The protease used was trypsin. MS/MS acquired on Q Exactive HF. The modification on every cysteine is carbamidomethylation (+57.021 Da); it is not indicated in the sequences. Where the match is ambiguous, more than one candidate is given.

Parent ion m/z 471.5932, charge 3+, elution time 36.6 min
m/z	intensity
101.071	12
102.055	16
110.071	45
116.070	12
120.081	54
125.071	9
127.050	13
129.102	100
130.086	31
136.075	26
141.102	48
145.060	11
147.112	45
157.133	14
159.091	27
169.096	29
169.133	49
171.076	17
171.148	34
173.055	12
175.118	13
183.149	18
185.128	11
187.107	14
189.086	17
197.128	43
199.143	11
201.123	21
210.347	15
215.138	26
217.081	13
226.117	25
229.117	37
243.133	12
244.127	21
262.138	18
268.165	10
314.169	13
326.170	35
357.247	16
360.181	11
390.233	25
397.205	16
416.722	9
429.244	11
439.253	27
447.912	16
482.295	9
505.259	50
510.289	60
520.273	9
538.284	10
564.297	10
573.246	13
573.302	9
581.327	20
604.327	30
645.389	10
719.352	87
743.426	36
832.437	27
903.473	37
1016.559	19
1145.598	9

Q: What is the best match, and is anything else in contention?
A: APVELAIDVDKDK
Confidence: secure, 99%

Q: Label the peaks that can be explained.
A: y1 at 147.112; y2 at 262.138; y3 at 390.233; y4 at 505.259; y5 at 604.327; y6 at 719.352; y6²⁺ at 360.181; y7 at 832.437; y7²⁺ at 416.722; y8 at 903.473; y9 at 1016.559; y10 at 1145.598; y10²⁺ at 573.302; y12³⁺ at 447.912; b2 at 169.096; b3 at 268.165; b4 at 397.205; b5 at 510.289; b6 at 581.327; y1-H2O at 129.102; y1-NH3 at 130.086; y2-H2O at 244.127; y3-NH3²⁺ at 187.107; y10-H2O²⁺ at 564.297; a2 at 141.102; a5 at 482.295; internal LA-CO at 157.133; internal PV-CO at 169.133; internal LA at 185.128; internal PV at 197.128; internal VE-CO at 201.123; internal EL-CO at 215.138; internal VE at 229.117; internal EL at 243.133; internal ELA at 314.169; internal PVE at 326.170; internal PVEL at 439.253; immonium E at 102.055